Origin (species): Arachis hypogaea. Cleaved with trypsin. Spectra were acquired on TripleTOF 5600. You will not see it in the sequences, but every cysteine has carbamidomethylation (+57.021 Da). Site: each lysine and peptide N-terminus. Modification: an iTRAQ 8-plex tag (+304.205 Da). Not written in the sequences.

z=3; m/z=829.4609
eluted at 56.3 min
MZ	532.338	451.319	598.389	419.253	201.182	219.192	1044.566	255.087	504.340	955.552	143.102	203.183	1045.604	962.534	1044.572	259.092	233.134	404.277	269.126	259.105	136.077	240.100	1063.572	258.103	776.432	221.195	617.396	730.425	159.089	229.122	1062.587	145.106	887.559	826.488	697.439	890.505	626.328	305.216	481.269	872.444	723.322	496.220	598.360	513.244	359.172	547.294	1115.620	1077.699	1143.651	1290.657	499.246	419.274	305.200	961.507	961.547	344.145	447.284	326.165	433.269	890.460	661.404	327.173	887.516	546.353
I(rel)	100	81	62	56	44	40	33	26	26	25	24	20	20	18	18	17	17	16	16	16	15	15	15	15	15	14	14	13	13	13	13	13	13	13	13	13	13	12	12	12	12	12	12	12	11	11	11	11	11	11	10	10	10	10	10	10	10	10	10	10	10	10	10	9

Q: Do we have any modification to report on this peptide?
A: No, there is none to report.

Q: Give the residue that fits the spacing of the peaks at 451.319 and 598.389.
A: Observed 147.070, residue mass 147.068, matched to phenylalanine (F).

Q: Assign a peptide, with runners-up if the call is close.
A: NLPFNATVEQLEEVFK (0.99)

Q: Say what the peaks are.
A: 451.319 (y1), 598.389 (y2), 826.488 (y4), 955.552 (y5), 419.253 (b1), 532.338 (b2), 890.505 (b5), 961.547 (b6), 1062.587 (b7), 1044.572 (b7-H2O), 1143.651 (b8-H2O), 504.340 (a2), 359.172 (internal PFN)

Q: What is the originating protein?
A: Ras GTPase-activating protein-binding protein (Ahy_B01g056636, A0A445AZ83), residues 308 to 323.

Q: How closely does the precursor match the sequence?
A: Taking 829.4632 as the calculated m/z, the error equals -2.8 ppm.